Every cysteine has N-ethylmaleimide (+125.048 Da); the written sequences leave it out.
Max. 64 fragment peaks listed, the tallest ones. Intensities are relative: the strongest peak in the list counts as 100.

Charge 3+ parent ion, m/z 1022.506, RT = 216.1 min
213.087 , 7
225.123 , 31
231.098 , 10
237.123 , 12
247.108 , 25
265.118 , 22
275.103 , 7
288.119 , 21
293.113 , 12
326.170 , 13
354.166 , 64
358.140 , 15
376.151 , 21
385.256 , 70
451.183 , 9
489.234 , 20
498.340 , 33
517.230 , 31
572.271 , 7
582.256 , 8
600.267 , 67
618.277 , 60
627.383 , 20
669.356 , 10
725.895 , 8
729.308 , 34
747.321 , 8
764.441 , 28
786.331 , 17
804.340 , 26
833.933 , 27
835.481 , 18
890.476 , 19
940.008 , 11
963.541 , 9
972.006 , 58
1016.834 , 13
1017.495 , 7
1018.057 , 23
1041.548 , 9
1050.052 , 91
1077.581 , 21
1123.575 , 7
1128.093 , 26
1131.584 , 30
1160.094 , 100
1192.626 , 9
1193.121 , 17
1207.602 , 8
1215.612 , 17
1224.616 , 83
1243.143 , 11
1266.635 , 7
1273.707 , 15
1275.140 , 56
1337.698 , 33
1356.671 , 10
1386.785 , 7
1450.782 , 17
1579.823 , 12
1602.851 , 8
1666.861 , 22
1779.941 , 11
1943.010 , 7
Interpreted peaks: 385.256 -> y_3, 498.340 -> y_4, 627.383 -> y_5, 764.441 -> y_6, 835.481 -> y_7, 963.541 -> y_8, 1077.581 -> y_9, 1224.616 -> y_10, 1337.698 -> y_11, 669.356 -> y_11++, 1450.782 -> y_12, 725.895 -> y_12++, 1579.823 -> y_13, 1666.861 -> y_14, 833.933 -> y_14++, 1779.941 -> y_15, 890.476 -> y_15++, 1943.010 -> y_16, 972.006 -> y_16++, 1050.052 -> y_18++, 1131.584 -> y_19++, 1160.094 -> y_20++, 1275.140 -> y_22++, 1356.671 -> y_23++, 225.123 -> b_2, 354.166 -> b_3, 517.230 -> b_4, 618.277 -> b_5, 747.321 -> b_6, 804.340 -> b_7, 1273.707 -> y_11-CH4SO, 1386.785 -> y_12-CH4SO, 1602.851 -> y_14-CH4SO, 940.008 -> y_16-CH4SO++, 1018.057 -> y_18-CH4SO++, 1041.548 -> y_18-NH3++, 1128.093 -> y_20-CH4SO++, 1215.612 -> y_21-H2O++, 1243.143 -> y_22-CH4SO++, 1266.635 -> y_22-NH3++, 600.267 -> b_5-H2O, 729.308 -> b_6-H2O, 786.331 -> b_7-H2O, 326.170 -> a_3, 489.234 -> a_4, 1016.834 -> precursor-NH3+++, 213.087 -> int TE-H2O, 231.098 -> int TE, 237.123 -> int YT-CO, 247.108 -> int YT-H2O, 265.118 -> int YT, 275.103 -> int EY-H2O, 288.119 -> int TEG, 293.113 -> int EY, 451.183 -> int YTEG
Top hit: [Gln->pyro-Glu]-QLEYTEGYGVYLSEIIM[Oxidation]NQAHELPLR, 99%
Matched intensity: 94%
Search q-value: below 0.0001
Organism: Drosophila melanogaster
Measured neutral mass: 3064.496 Da
Residues whose order the peaks leave open: Q1-L2, G9-V10, P24-R26

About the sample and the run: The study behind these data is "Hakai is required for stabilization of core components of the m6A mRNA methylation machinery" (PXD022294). In terms of species, the sample is from Drosophila melanogaster. Experimental condition: strain: S2R+; material: cells; genotype: control knockdown (lacZ dsRNA). Peptides were produced with trypsin as the protease. How were the spectra acquired? On Q Exactive Plus, using HCD.